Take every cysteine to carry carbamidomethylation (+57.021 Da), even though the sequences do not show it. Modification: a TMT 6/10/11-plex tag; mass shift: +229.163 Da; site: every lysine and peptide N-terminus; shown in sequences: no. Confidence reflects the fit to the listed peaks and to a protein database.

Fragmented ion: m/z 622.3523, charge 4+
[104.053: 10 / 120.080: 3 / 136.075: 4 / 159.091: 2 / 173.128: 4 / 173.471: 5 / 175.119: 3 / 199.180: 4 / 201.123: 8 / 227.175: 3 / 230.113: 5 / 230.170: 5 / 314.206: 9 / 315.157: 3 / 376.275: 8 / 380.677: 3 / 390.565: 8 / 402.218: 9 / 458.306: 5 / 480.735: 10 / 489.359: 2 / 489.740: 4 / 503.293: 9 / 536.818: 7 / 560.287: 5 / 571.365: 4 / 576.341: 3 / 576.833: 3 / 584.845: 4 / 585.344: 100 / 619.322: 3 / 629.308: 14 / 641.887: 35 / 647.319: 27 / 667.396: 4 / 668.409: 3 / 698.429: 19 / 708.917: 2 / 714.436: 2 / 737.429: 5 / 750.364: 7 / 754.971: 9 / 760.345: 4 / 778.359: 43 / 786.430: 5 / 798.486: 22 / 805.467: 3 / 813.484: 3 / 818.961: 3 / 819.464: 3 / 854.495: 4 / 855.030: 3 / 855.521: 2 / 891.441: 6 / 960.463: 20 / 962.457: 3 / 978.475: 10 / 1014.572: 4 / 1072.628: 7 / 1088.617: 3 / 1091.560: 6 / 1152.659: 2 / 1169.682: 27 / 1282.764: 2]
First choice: GN[Deamidated]GTSMISLIIPPKDQISR
Confidence: 98%
Alternatives: none
Formula: C103[13C]8H190N26[15N]2O33S; Monoisotopic mass: 2485.3980 Da; Mass error: -7.2 ppm; Intensity explained: 81%; Bond coverage: 12 of 18; Species: Chaetomium thermophilum; Order taken from the database: G1-N2, G3-T4, P13-D15, Q16-S18
Interpreted peaks:
* 104.053 = Imm-M
* 173.128 = int IS-28
* 175.119 = y1
* 199.180 = int LI-28
* 201.123 = int IS
* 227.175 = int LI
* 230.170 = tag ion
* 314.206 = int ISL
* 390.565 = y8^3
* 402.218 = b2
* 503.293 = y4
* 536.818 = y7^2
* 560.287 = b4
* 576.341 = y8-18^2
* 576.833 = y8-17^2
* 585.344 = y8^2
* 619.322 = a5
* 629.308 = b5-18
* 641.887 = y9^2
* 647.319 = b5
* 667.396 = int PPKD
* 698.429 = y10^2
* 714.436 = int KDQI
* 750.364 = a6
* 754.971 = y11^2
* 760.345 = b6-18
* 778.359 = b6
* 798.486 = y12^2
* 855.030 = y13^2
* 891.441 = b7
* 960.463 = b8-18
* 978.475 = b8
* 1072.628 = y7
* 1091.560 = b9
* 1152.659 = y8-17
* 1169.682 = y8
* 1282.764 = y9

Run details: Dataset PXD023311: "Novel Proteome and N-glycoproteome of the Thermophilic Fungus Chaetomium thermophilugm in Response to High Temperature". The sample was sourced from Thermochaetoides thermophila. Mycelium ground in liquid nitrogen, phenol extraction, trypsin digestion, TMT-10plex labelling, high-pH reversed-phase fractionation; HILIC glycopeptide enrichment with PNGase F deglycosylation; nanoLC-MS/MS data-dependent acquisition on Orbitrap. Recorded for this sample: strain: CGMCC 3.17990; material: mycelium; medium: CCM medium; time: 3 days growth; temperature: 30, 50 and 55 °C mixed in one TMT set; fraction: 3. Cleavage enzyme: trypsin. For these measurements the instrument was Q Exactive Plus and fragmentation was done by HCD.